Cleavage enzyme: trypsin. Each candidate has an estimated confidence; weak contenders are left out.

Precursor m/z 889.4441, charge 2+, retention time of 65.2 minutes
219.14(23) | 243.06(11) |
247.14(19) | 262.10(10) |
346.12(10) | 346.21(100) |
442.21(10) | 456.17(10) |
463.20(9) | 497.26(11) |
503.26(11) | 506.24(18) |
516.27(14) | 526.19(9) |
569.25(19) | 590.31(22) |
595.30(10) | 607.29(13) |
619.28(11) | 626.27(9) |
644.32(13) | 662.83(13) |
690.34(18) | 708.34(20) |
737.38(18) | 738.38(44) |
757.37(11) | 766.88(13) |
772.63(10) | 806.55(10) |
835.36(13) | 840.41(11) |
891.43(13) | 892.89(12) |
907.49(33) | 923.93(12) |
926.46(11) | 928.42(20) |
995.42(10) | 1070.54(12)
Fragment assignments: y6 (590.31); y7 +F (737.38); y9 +GL (907.49); y10 +Y (1070.54); b3 +VFV (346.21); b4 +C[Carbamidomethyl] (506.24); b5 +T (607.29); b6 +T (708.34); b8 +YG (928.42); y14-H2O(2+) (757.37); b6-H2O (690.34); a2 (219.14); int C[Carbamidomethyl]TTY (526.19)
Candidates:
* VFVC[Carbamidomethyl]TTYGLFTDGVAK: 99%
Modified residues: carbamidomethylation on C4 | Matched intensity: 48% | Precursor neutral mass: 1776.874 Da | Order not shown by the fragments: V1-V3, T11-K16